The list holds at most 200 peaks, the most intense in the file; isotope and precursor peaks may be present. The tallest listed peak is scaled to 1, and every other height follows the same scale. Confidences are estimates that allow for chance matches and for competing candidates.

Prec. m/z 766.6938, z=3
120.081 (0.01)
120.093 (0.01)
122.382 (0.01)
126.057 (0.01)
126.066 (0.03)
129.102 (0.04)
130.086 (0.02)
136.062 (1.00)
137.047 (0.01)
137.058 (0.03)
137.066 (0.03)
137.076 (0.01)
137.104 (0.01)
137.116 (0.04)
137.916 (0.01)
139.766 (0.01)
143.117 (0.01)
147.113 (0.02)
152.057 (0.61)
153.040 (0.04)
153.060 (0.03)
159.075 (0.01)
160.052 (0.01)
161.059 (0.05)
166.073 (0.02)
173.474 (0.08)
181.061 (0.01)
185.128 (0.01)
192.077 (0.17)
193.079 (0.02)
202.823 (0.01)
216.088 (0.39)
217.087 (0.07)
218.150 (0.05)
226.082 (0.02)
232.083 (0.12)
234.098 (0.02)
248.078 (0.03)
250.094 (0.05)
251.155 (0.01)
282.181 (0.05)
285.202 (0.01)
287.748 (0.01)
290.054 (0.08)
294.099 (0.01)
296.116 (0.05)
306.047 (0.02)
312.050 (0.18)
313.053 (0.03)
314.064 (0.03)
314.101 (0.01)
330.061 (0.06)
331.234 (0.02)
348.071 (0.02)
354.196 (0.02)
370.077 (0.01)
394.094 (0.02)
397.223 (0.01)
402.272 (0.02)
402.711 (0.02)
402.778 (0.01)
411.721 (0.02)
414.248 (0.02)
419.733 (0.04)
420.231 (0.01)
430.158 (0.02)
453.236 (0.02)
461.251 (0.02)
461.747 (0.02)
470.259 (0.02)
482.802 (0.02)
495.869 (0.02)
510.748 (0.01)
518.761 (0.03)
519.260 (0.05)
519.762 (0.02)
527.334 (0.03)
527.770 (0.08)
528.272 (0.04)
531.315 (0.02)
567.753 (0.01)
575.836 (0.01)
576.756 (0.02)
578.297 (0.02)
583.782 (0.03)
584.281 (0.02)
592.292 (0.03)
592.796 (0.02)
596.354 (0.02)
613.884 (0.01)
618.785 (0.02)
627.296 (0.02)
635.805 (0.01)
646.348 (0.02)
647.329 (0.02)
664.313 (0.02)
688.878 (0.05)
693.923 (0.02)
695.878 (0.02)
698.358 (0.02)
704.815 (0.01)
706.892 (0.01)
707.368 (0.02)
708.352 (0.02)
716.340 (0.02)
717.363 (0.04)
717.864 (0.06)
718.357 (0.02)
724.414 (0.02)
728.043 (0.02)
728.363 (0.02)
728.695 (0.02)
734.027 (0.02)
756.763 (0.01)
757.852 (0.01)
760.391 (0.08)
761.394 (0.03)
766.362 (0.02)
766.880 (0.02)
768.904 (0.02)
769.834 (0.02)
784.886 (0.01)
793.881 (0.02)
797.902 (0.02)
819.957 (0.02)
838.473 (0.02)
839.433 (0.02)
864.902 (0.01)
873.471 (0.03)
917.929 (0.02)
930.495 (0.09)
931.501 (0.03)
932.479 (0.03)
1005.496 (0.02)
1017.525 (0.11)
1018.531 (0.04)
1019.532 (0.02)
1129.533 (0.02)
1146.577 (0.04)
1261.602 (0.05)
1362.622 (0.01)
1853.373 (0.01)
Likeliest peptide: RKELS(+79.97)QNTDESGLNDEAIAK (very high, 98%)
Modified residues: phosphorylation on S5; Calculated monoisotopic mass: 2297.0536 Da; Intensity explained: 22%; Cleavages seen: 16 of 19; Source protein: Replication factor C subunit 1 (RFC1, P35251); Position in protein: 186-205; Species: Homo sapiens; Measured neutral mass: 2297.060 Da
Peak annotations:
  129.102 y1-H2O
  130.086 y1-NH3
  147.113 y1
  218.150 y2
  285.202 b2
  331.234 y3
  397.223 b3-NH3
  402.272 y4
  414.248 b3
  419.733 b7-H3PO4++
  420.231 b7-H3PO4++ 13C
  430.158 int NDEA
  470.259 b8-H3PO4++
  527.334 b4
  527.770 b9-H3PO4++
  528.272 b9-H3PO4++ 13C
  531.315 y5
  567.753 b9-H2O++
  576.756 b9++
  592.292 b10-H3PO4++
  592.796 b10-H3PO4++ 13C
  596.354 b5-H3PO4
  635.805 b11-H3PO4++
  646.348 y6
  664.313 b12-H3PO4++
  724.414 b6-H3PO4
  734.027 p-H3PO4+++
  760.391 y7
  761.394 y7 13C
  769.834 b13++
  793.881 y15-H2O++
  838.473 b7-H3PO4
  873.471 y8
  930.495 y9
  931.501 y9 13C
  1017.525 y10
  1018.531 y10 13C
  1019.532 y10 13C2
  1129.533 y11-NH3
  1146.577 y11
  1261.602 y12
  1362.622 y13

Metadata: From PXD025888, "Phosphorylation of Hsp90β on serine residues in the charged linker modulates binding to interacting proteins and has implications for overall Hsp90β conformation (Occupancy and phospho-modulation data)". The sample material stems from Homo sapiens. The experiment used Orbitrap Fusion as its mass spectrometer.